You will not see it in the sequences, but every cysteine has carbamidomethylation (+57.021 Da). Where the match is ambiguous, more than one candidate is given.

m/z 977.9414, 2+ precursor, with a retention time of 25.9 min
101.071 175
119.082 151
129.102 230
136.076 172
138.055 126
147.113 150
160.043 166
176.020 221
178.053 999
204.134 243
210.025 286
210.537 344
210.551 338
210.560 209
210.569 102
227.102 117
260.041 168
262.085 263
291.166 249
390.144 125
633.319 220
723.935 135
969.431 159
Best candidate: TCQSWEIRTCPSGTSGK
Assignment confidence: strong
PTMs: only the fixed ones
Formula: C79H127N25O29S2
Monoisotopic mass: 1953.8673 Da
Explained intensity: 34%
Bond coverage: 6 of 16
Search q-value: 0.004
Order taken from the database: T1-C2, S4-C10, P11-T14
Peak identities:
101.071  Imm-Q
129.102  y1-H2O
147.113  y1
204.134  y2
262.085  b2
291.166  y3
390.144  b3
633.319  y7
969.431  p-NH3²⁺

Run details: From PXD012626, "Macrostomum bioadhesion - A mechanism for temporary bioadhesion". The origin of the sample is Macrostomum lignano. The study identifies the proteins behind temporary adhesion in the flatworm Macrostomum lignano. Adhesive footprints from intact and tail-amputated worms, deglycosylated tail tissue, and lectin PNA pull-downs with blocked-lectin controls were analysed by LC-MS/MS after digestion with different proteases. Conditions of this sample: strain: DV1; material: adhesive footprints. The peptides come from proteins digested with trypsin. Mass spectrometer: Q Exactive. Fragmentation method: HCD.